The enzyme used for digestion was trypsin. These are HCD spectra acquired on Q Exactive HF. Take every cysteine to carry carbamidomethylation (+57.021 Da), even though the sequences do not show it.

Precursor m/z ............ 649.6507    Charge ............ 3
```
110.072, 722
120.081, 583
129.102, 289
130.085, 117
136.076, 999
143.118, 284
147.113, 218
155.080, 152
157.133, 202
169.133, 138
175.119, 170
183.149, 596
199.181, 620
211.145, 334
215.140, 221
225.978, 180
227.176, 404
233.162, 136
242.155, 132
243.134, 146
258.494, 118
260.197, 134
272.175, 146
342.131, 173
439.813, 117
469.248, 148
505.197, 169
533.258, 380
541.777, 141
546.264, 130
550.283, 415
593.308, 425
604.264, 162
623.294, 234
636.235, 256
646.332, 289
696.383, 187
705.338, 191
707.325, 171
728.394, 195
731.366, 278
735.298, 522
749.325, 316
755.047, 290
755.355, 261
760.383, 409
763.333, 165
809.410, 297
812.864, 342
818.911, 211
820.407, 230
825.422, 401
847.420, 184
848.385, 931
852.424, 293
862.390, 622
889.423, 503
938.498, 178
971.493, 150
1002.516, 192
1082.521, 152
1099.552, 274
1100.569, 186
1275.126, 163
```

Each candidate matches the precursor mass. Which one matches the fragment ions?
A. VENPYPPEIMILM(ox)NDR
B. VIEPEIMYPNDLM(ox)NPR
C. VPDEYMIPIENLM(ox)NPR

VPDEYMIPIENLM(ox)NPR, option C. For the b and y ions, the match counts are 1 for A, 4 for B and 12 for C.

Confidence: 99%
Assigned peaks: 136.076 [imm Y] | 169.133 [a2] | 175.119 [y1] | 272.175 [y2] | 342.131 [PDE internal] | 505.197 [PDEY internal] | 533.258 [y4] | 541.777 [y9-17^2+] | 550.283 [y9^2+] | 604.264 [b5] | 636.235 [PDEYM internal] | 646.332 [y5] | 696.383 [y6-64] | 735.298 [b6] | 749.325 [PDEYMI internal] | 760.383 [y6] | 825.422 [y7-64] | 848.385 [b7] | 889.423 [y7] | 1002.516 [y8] | 1082.521 [y9-17] | 1099.552 [y9]